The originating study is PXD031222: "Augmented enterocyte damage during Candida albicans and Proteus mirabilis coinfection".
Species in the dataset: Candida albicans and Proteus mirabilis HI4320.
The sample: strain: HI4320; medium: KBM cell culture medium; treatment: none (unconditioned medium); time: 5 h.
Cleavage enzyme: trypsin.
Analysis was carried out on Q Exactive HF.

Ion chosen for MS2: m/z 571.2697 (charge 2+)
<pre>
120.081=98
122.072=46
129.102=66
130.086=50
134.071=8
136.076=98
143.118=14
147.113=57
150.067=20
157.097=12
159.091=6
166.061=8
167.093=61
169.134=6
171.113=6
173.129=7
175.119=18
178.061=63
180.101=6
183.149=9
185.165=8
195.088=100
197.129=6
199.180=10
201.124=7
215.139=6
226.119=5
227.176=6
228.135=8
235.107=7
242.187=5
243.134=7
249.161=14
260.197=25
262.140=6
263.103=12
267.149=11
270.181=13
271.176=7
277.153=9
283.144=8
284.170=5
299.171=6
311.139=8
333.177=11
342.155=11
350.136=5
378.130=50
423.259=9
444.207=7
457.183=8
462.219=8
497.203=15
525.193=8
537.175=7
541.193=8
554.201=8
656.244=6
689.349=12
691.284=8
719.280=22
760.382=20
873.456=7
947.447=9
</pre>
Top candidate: GHFDDFYLK
P(correct): 0.99
Theoretical neutral mass: 1140.5240 Da
Precursor error: +0.7 ppm
Matched intensity: 61%
Cleavages seen: 6 of 8
Protein's organism: Proteus mirabilis
Observed mass: 1140.525 Da
Peak identities: imm. F at 120.081, y1-18 at 129.102, y1-17 at 130.086, imm. Y at 136.076, y1 at 147.113, a2 at 167.093, b2 at 195.088, int. FD-28 at 235.107, y2-18 at 242.187, y2 at 260.197, int. FD at 263.103, y4-17^2 at 277.153, int. FY-28 at 283.144, int. FY at 311.139, b3 at 342.155, int. FDD at 378.130, y3 at 423.259, b4 at 457.183, int. DDFY at 541.193, b5-18 at 554.201, a6 at 691.284, b6 at 719.280, y7 at 947.447
Probably mixed in: GVLIAGGIEADK/2 at m/z 571.83, with b2 at 157.097, y2 at 262.140, b3 at 270.181, y3 at 333.177, y4 at 462.219, y7 at 689.349, y8 at 760.382